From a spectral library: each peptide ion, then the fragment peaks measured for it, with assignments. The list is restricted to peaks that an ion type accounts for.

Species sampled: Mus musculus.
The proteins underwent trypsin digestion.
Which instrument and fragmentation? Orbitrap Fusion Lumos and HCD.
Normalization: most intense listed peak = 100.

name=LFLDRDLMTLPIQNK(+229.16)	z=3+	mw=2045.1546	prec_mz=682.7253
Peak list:
120.081,33.0% "Imm-F";183.149,56.1% "int. LP-CO";201.123,20.6% "int. LD-CO";211.144,19.7% "int. LP";229.118,8.5% "int. LD";230.170,62.5% "tag ion";233.165,17.1% "a(2)";261.160,8.6% "b(2)"
339.203,9.0% "int. PIQ";376.276,69.4% "y(1)";414.761,9.1% "y(5)^2+";473.292,8.4% "y(2)-NH3";490.319,77.4% "y(2)";600.368,9.8% "y(3)-H2O";601.351,34.6% "y(3)-NH3";618.377,100.0% "y(3)"
731.461,27.7% "y(4)";760.399,19.5% "b(6)";828.513,68.4% "y(5)";845.487,5.9% "a(7)";873.483,10.7% "b(7)";976.528,11.2% "a(8)";1004.523,19.5% "b(8)";1005.525,19.9% "b(8) 13C"
1077.576,22.2% "a(9)";1078.578,27.0% "a(9) 13C";1087.559,39.2% "b(9)-H2O";1088.562,50.8% "b(9)-H2O 13C";1105.573,28.9% "b(9)";1106.574,37.3% "b(9) 13C";1190.658,48.9% "a(10)";1218.654,18.2% "b(10)"
1401.798,10.3% "y(10)"
$$$$
Probability: 99%

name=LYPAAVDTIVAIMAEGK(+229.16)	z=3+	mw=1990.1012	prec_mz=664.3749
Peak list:
136.076,34.3% "Imm-Y";141.102,3.0% "int. PA-CO";157.134,3.4% "int. AI-CO";169.097,9.9% "int. PA";171.113,3.2% "int. AV";173.092,4.1% "int. AE-CO";175.090,5.9% "int. MA-CO";185.129,2.9% "int. AI"
201.087,4.5% "int. AE";203.085,4.4% "int. MA";217.137,4.4% "int. IM-CO";230.170,23.3% "tag ion";240.134,17.3% "int. PAA";245.132,2.8% "int. IM";249.160,34.2% "a(2)";277.155,7.8% "b(2)"
312.156,4.0% "int. DTI-H2O";330.166,2.9% "int. DTI";332.127,2.7% "int. MAE";339.203,16.6% "int. PAAV";376.276,26.8% "y(1)";429.235,4.6% "int. VDTI";433.298,100.0% "y(2)";454.230,22.3% "int. PAAVD"
516.283,2.7% "b(5)";544.330,8.6% "y(3)-H2O";555.278,17.6% "int. PAAVDT";562.340,69.7% "y(3)";615.364,3.3% "y(4)-H2O";633.377,77.1% "y(4)";746.407,3.8% "y(5)-H2O";764.418,45.4% "y(5)"
813.415,3.2% "b(8)-H2O";831.425,5.8% "b(8)";877.501,9.2% "y(6)";944.509,2.9% "b(9)";948.538,9.0% "y(7)";1047.605,6.7% "y(8)"
$$$$
Probability: 99%

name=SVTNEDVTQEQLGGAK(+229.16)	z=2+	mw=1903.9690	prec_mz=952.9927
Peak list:
159.113,17.5% "a(2)";187.108,12.7% "b(2)";198.087,2.9% "int. TN-H2O";216.098,18.3% "int. TN";226.082,3.6% "int. NE-H2O";230.114,7.4% "int. TQ";230.170,20.9% "tag ion";244.093,12.0% "int. NE"
245.077,3.7% "int. ED";258.109,4.1% "int. QE";270.145,5.6% "b(3)-H2O";288.156,5.2% "b(3)";298.140,2.9% "int. DVT-H2O";316.151,2.6% "int. DVT";345.141,11.1% "int. TNE";359.120,12.8% "int. NED"
359.157,4.1% "int. TQE";376.276,38.0% "y(1)";384.188,3.2% "b(4)-H2O";385.172,2.7% "b(4)-NH3";386.168,2.7% "int. QEQ";447.314,14.7% "y(2)";460.168,20.7% "int. TNED";504.335,29.1% "y(3)"
513.231,4.6% "b(5)-H2O";514.215,5.0% "b(5)-NH3";531.242,9.1% "b(5)";561.356,100.0% "y(4)";628.258,4.8% "b(6)-H2O";629.242,3.5% "b(6)-NH3";646.269,5.5% "b(6)";674.440,44.2% "y(5)"
785.474,14.0% "y(6)-NH3";802.499,25.7% "y(6)";913.531,6.7% "y(7)-H2O";931.542,29.3% "y(7)";1041.588,2.9% "y(8)-H2O";1042.578,10.4% "y(8)-NH3";1059.600,15.3% "y(8)";1060.603,18.6% "y(8) 13C"
1160.647,29.8% "y(9)";1259.717,4.9% "y(10)";1374.742,4.6% "y(11)"
$$$$
Probability: 99%